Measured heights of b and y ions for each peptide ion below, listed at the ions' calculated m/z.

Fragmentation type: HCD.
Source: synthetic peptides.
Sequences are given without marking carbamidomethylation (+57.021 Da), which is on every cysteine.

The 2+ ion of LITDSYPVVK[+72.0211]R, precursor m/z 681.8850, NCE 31
175.119 32 y1
227.175 53 b2
328.223 5 b3
335.716 11 y5++
375.235 9 y2
417.248 3 y6++
443.250 4 b4
460.764 1 y7++
474.303 8 y3
530.282 5 b5
568.801 2 y9++
573.372 4 y4
625.343 3 y10++
670.425 100 y5
693.345 1 b6
790.398 4 b7
833.488 14 y6
889.467 3 b8
920.520 26 y7
1035.547 31 y8
1136.595 65 y9
1249.679 3 y10

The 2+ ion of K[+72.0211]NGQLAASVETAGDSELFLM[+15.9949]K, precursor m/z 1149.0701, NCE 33
147.113 50 y1
294.148 63 y2
315.166 100 b2
372.188 69 b3
407.232 42 y3
500.246 69 b4
554.301 70 y4
667.385 41 y5
883.459 45 y7
1055.508 26 y9
1126.545 28 y10
1227.593 34 y11
1356.635 41 y12
1455.704 28 y13
1542.736 30 y14
1613.773 30 y15
1684.810 24 y16

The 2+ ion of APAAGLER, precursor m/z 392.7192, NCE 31
169.097 50 b2
175.119 12 y1
237.637 1 y4++
240.134 19 b3
273.156 2 y5++
304.162 5 y2
308.674 1 y6++
311.171 5 b4
357.201 100 y7++
368.193 1 b5
417.246 3 y3
474.267 30 y4
481.277 1 b6
545.304 53 y5
610.320 1 b7
616.341 80 y6
713.394 12 y7

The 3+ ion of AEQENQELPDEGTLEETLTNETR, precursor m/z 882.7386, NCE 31
175.119 49 y1
201.087 23 b2
276.167 50 y2
329.146 26 b3
367.196 9 y6++
405.209 11 y3
458.188 14 b4
519.252 64 y4
572.231 32 b5
620.300 100 y5
700.290 23 b6
733.384 72 y6
829.332 27 b7
834.432 75 y7
852.900 38 y15++
909.442 3 y16++
942.416 43 b8
963.474 94 y8
973.963 5 y17++
1039.469 12 b9
1092.517 88 y9
1159.535 3 y20++
1205.601 21 y10
1306.649 4 y11
1340.560 3 b12
1363.670 11 y12
1492.713 5 y13
1554.692 2 b14
1607.740 2 y14